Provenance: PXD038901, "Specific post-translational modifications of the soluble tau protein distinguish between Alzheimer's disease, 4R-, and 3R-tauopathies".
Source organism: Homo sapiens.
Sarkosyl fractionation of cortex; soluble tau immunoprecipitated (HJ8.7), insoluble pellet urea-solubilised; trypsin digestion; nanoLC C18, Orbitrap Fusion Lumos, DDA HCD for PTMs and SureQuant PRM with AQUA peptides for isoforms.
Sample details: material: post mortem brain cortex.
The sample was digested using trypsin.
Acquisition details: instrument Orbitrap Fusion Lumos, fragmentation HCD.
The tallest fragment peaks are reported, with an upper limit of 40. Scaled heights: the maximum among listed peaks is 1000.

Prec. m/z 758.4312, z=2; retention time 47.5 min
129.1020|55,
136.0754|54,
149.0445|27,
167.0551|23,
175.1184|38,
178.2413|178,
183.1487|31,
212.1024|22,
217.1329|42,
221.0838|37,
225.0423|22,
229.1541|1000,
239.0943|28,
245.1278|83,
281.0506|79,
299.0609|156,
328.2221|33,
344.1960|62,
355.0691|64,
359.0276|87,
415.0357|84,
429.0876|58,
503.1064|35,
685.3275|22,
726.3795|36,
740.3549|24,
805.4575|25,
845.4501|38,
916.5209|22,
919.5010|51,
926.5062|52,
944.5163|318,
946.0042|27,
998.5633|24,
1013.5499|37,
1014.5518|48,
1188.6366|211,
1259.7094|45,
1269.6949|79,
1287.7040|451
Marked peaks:
136.0754  imm Y
212.1024  internal NP
217.1329  internal PF-CO
229.1541  y2
245.1278  internal PF
328.2221  y3
344.1960  internal VPF
845.4501  b8
916.5209  a9
926.5062  b9-H2O
944.5163  b9
1188.6366  b11
1259.7094  a12
1269.6949  b12-H2O
1287.7040  b12
Call: KIGYNPATVPFVPI
Est. probability: 85%
Not ruled out: none of these [15%]
Elemental formula: C74H114N16O18 | Calculated monoisotopic mass: 1514.8497 Da | Matched intensity: 66% | Cleavages seen: 4 of 13 | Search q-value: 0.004 | Source protein: Elongation factor 1-alpha 2 (EEF1A2, Q05639) | Position in protein: 180-193